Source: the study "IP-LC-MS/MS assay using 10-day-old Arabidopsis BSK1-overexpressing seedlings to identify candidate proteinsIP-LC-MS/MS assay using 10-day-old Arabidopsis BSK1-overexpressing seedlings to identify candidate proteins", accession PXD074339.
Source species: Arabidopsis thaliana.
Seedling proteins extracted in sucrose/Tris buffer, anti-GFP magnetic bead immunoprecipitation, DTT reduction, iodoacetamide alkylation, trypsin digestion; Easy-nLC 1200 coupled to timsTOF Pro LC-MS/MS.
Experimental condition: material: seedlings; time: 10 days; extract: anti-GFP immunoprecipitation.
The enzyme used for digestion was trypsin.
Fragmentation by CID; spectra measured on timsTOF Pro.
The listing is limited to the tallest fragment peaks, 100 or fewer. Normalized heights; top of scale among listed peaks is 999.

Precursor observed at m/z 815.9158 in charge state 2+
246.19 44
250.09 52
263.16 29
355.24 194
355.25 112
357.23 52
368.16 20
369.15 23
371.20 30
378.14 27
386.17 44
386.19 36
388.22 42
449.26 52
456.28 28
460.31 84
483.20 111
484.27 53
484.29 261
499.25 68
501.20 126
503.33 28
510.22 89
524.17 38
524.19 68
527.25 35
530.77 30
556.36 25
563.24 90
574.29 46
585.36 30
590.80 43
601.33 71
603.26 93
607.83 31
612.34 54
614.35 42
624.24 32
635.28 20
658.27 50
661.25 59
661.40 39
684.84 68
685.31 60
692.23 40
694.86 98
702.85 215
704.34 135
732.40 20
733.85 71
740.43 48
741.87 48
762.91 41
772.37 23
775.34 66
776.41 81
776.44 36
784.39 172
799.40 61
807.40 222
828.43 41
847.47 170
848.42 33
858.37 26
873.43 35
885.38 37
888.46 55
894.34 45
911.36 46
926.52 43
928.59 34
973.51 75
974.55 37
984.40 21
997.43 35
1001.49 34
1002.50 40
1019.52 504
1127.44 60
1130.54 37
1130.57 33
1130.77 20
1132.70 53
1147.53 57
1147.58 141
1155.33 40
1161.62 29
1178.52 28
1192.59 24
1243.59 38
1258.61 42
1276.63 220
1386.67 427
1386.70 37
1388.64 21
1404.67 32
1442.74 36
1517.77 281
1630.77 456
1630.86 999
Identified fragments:
ion	m/z
y2	246.19
b3	355.24
internal IQE	371.20
y4	460.31
b4	484.29
internal QEQN(+0.98)	501.20
y5-H2O	556.36
y11++	574.29
b5	612.34
y6	661.40
y13++	702.85
y7	776.41
b7	784.39
y8	847.47
y10-H2O	1001.49
y10-NH3	1002.50
y10	1019.52
y11-NH3	1130.54
y11	1147.58
y12-H2O	1258.61
y12	1276.63
y13-H2O	1386.67
y13	1404.67
y14	1517.77
Proposed sequence: IIQEQN(+0.98)GADSNTLVK
Assignment confidence: fairly confident
Also possible: none found
PTMs: deamidation on N6 | Error: -2.4 ppm | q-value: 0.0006